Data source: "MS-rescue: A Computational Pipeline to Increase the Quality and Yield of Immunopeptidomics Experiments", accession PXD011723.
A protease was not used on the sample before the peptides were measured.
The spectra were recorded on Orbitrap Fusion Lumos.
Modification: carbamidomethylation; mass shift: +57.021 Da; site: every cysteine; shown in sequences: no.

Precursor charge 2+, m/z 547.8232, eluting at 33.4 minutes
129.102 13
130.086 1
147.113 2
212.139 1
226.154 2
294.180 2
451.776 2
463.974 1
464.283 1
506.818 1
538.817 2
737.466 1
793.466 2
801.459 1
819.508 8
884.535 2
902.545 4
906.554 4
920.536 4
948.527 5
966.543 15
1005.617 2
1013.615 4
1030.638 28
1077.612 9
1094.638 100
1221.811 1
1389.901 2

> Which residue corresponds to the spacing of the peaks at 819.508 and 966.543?
The gap amounts to 147.035; the matching residue is methionine (M) with oxidation at residue mass 147.035.

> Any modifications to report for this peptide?
Yes, as follows: oxidation on M2.

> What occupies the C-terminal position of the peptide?
Lysine [K].

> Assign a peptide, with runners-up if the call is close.
KM(+15.99)GGIKGLFK (99%)

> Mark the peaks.
129.102 y1-H2O
130.086 y1-NH3
147.113 y1
212.139 b2-CH4SO
294.180 y2
464.283 y4
538.817 precursor-H2O²⁺
737.466 b8-CH4SO
801.459 b8
819.508 y8
884.535 b9-CH4SO
902.545 y9-CH4SO
920.536 a9
948.527 b9
966.543 y9
1094.638 precursor

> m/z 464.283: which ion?
That peak, m/z 464.283, is y4: the last 4 residues (GLFK), charge 1+.

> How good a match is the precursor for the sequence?
Theoretical m/z 547.8232; mass error +0.1 ppm.